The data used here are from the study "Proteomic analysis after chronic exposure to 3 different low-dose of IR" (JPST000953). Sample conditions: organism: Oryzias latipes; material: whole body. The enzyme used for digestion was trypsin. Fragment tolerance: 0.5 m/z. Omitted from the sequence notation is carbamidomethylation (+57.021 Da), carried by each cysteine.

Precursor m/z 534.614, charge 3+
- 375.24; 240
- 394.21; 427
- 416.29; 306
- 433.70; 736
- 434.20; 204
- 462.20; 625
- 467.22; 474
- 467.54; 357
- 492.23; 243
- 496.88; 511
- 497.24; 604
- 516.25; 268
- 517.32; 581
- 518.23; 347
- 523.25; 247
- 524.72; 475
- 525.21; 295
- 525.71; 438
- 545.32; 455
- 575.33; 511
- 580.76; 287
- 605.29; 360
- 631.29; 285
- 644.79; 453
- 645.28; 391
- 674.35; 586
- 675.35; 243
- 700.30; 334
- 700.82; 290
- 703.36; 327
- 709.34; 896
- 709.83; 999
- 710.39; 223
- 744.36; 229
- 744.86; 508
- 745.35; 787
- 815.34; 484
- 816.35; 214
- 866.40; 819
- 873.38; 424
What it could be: {"LAEKDEEIEQ(+0.98)IKR": 0.80, "IAEKDEEIEQ(+0.98)LKR": 0.20}
Precursor neutral mass: 1600.820 Da
Assigned peaks for the leading candidate: 394.21: y6^2; 416.29: y3; 497.24: y12^3; 523.25: y8^2; 545.32: y4; 580.76: y9^2; 644.79: y10^2; 674.35: y5; 675.35: y5+i; 709.83: y11^2; 745.35: y12^2; 815.34: b7; 816.35: b7+i